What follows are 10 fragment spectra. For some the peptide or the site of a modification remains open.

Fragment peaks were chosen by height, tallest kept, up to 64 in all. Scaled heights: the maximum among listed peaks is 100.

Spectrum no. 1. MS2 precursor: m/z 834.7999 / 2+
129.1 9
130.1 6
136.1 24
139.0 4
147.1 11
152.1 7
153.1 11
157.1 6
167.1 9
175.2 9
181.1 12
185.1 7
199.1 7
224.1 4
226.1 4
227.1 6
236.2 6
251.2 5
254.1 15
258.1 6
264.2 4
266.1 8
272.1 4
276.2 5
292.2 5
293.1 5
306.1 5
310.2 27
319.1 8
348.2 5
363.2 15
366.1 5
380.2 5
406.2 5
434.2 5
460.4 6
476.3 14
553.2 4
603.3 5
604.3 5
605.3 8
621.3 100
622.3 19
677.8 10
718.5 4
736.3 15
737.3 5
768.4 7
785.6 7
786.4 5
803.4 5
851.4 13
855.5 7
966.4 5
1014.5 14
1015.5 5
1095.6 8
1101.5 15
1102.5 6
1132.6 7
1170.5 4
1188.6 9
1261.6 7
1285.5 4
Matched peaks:
136.1 → immonium Y
157.1 → y1-H2O
175.2 → y1
199.1 → b2-H2O
306.1 → y2
366.1 → b3-H2O
603.3 → y5-H2O
621.3 → y5
622.3 → y5+i
677.8 → y12-H3PO4²⁺
736.3 → y6
737.3 → y6+i
851.4 → y7
1014.5 → y8
1015.5 → y8+i
1101.5 → y9
1102.5 → y9+i
1170.5 → y10-H2O
1188.6 → y10
1285.5 → y11
Plausible peptides: {"ESS[Phospho]PSSYDDPSMMR": "fairly confident, 85%", "ES[Phospho]SPSSYDDPSMMR": "doubtful, 10%"}

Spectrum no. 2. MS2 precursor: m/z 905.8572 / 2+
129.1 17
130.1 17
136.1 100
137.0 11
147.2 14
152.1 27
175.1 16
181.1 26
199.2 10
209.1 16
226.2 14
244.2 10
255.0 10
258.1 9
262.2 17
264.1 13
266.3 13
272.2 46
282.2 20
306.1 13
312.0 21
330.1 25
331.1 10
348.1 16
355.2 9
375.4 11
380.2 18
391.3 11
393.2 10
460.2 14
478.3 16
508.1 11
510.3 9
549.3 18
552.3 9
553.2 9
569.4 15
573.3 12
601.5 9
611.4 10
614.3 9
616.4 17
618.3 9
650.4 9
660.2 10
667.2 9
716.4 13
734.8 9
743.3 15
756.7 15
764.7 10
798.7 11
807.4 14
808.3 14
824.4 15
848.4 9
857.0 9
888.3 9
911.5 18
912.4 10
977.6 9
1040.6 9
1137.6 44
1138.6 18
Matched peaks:
147.2 → y1
262.2 → y2
391.3 → y3
549.3 → y5
569.4 → y11²⁺
650.4 → y6
743.3 → a6
807.4 → y8-NH3
824.4 → y8
857.0 → prec-H3PO4²⁺
911.5 → y9
912.4 → y9+i
1040.6 → y10
1137.6 → y11
1138.6 → y11+i
Plausible peptides: {"LT[Phospho]PTT[Phospho]PESSSTGTEDK": "tentative, 50%", "LT[Phospho]PT[Phospho]TPESSSTGTEDK": "doubtful, 30%", "LTPT[Phospho]T[Phospho]PESSSTGTEDK": "doubtful, 20%"}

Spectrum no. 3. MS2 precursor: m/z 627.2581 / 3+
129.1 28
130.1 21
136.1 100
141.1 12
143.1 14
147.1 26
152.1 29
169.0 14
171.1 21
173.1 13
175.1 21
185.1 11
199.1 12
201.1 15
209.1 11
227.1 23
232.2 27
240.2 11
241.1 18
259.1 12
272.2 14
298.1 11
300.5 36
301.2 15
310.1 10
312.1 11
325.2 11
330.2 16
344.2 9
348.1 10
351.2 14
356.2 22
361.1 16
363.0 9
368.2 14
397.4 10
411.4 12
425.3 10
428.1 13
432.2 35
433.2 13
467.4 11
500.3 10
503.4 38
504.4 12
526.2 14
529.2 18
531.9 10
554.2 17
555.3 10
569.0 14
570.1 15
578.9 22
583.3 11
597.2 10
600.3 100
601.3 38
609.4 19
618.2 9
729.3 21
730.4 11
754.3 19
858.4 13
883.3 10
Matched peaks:
143.1 → a2
171.1 → b2
175.1 → y1
232.2 → y2
272.2 → a3
300.5 → y6²⁺
344.2 → y3-NH3
361.1 → y3
432.2 → y4
433.2 → y4+i
503.4 → y5
504.4 → y5+i
526.2 → b5
583.3 → y6-NH3
600.3 → y6
601.3 → y6+i
729.3 → y7
730.4 → y7+i
858.4 → y8
Plausible peptides: {"VAEPEES[Phospho]EAEEPAAEGR": "confident, 99%"}

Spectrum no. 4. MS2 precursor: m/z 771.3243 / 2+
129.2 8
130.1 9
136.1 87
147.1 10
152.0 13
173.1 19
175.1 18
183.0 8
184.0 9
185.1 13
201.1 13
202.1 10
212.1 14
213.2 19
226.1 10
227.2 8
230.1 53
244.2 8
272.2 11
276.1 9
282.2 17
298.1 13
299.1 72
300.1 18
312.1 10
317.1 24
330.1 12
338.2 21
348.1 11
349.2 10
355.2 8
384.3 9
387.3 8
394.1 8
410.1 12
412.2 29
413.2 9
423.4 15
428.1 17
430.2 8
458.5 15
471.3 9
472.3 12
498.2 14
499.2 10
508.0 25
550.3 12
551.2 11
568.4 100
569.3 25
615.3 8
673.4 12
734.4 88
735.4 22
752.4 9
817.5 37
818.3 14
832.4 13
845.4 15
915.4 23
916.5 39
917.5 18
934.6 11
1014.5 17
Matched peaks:
175.1 → y1
212.1 → b2-H2O
213.2 → b2-NH3
230.1 → b2
299.1 → b3-H2O
317.1 → b3
412.2 → b4-H2O
430.2 → b4
471.3 → y4
550.3 → y5-H2O
568.4 → y5
569.3 → y5+i
734.4 → y7-H3PO4
832.4 → y7
915.4 → y8-H3PO4
1014.5 → y9-H3PO4
Plausible peptides: {"NDSIVT[Phospho]PS[Phospho]PPQAR": "confident, 99%"}

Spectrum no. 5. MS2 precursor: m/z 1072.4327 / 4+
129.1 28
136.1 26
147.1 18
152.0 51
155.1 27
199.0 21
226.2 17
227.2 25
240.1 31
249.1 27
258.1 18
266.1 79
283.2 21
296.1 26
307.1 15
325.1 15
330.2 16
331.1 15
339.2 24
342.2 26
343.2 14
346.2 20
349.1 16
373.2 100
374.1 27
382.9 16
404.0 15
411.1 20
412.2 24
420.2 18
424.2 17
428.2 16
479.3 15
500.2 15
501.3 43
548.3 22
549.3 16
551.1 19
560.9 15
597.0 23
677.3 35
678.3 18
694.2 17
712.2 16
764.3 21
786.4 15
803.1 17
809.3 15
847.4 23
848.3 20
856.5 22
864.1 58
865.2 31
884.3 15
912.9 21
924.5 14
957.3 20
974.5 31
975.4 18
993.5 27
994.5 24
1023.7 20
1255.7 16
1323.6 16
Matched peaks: none
Plausible peptides: not identified

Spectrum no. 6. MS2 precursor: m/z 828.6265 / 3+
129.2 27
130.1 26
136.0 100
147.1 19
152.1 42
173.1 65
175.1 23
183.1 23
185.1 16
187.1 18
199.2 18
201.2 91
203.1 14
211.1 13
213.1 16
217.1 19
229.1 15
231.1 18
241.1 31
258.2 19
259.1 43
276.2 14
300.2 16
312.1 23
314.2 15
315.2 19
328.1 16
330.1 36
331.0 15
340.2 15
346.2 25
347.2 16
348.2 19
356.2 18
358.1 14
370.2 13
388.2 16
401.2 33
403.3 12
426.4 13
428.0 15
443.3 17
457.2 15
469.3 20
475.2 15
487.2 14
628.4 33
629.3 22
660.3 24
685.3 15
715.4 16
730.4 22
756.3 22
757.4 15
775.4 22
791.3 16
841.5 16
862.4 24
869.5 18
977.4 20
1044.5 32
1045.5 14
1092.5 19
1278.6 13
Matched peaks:
129.2 → y1-H2O
147.1 → y1
201.2 → a2
211.1 → b2-H2O
229.1 → b2
258.2 → y2-H2O
259.1 → y2-NH3
276.2 → y2
330.1 → a3
340.2 → b3-H2O
358.1 → b3
469.3 → b4-H2O
487.2 → b4
660.3 → y6-H3PO4
775.4 → y7-H3PO4
862.4 → y8-H3PO4
977.4 → y9-H3PO4
Plausible peptides: {"EVEEFSEEEDADDSDDS[Phospho]EAEK": "fairly confident, 90%", "EVEEFSEEEDADDS[Phospho]DDSEAEK": "doubtful, 5%"}

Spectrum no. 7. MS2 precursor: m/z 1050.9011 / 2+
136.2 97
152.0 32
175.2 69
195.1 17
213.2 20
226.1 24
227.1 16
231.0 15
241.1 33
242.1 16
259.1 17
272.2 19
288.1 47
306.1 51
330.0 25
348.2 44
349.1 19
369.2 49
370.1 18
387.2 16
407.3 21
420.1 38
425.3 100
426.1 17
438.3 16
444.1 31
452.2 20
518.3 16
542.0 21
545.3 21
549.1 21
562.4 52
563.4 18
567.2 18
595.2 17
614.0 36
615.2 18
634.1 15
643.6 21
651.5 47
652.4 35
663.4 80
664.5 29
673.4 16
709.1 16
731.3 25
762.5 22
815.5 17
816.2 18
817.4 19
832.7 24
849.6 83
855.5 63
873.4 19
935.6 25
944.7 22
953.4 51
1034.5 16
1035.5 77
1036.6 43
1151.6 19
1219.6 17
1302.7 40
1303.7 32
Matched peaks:
175.2 → y1
231.0 → a2
241.1 → b2-H2O
259.1 → b2
288.1 → y2
369.2 → b3-H2O
387.2 → b3
407.3 → y3-H2O
425.3 → y3
426.1 → y3+i
518.3 → y9²⁺
545.3 → y4-NH3
562.4 → y4
563.4 → y4+i
663.4 → y5
664.5 → y5+i
762.5 → y6
849.6 → y7
1035.5 → y9
1036.6 → y9+i
1219.6 → y11-H3PO4
Plausible peptides: {"EEQTDT[Phospho]S[Phospho]DGESVTHHIR": "leaning, 65%", "EEQT[Phospho]DTS[Phospho]DGESVTHHIR": "doubtful, 20%", "EEQT[Phospho]DT[Phospho]SDGESVTHHIR": "doubtful, 15%"}

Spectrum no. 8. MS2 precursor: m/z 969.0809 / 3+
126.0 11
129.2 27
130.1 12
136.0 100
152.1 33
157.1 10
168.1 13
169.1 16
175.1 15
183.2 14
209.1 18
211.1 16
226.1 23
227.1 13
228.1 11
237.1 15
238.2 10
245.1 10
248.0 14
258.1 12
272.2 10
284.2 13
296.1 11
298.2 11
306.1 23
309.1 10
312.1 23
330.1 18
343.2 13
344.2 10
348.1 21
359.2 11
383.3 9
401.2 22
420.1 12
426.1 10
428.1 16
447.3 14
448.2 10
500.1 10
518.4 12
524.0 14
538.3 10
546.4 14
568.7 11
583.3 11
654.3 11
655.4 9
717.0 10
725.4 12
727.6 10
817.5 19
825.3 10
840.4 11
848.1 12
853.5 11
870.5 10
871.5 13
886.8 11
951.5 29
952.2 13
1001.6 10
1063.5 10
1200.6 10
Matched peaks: none
Plausible peptides: no peptide assigned

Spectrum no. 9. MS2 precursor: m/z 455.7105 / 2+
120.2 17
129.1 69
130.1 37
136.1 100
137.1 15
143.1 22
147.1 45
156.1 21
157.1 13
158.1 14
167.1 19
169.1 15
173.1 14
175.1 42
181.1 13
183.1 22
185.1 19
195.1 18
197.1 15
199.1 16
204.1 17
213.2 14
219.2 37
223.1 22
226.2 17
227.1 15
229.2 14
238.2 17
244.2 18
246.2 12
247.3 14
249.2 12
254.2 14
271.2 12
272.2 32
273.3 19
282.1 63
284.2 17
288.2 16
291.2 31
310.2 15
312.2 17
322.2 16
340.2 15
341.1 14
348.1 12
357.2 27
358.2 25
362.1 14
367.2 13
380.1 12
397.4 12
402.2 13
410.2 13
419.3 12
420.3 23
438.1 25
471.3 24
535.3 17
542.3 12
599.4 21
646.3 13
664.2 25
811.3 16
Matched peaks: none
Plausible peptides: unassigned

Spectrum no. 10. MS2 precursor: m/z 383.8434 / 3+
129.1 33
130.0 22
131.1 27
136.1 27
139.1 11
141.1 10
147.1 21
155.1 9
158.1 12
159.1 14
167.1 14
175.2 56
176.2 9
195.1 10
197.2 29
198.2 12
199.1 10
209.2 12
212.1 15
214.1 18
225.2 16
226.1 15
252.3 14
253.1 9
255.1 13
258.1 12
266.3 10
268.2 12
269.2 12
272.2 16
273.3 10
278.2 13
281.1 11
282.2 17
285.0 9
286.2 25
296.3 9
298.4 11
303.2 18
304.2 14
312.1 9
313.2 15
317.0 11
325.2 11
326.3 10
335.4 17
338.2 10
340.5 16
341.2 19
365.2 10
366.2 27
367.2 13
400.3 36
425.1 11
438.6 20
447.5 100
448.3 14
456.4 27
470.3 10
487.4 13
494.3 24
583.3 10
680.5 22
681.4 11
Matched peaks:
131.1 → a2
159.1 → b2
175.2 → y1
303.2 → y2
400.3 → y3
447.5 → y8-H3PO4²⁺
Plausible peptides: {"GTGRPNS[Phospho]PQR": "fairly confident, 85%", "GT[Phospho]GRPNSPQR": "doubtful, 10%"}

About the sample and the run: The sample derives from Mus musculus. The mass spectrometer was Orbitrap Fusion Lumos. Low-resolution MS/MS; allow 0.5 m/z on fragment masses.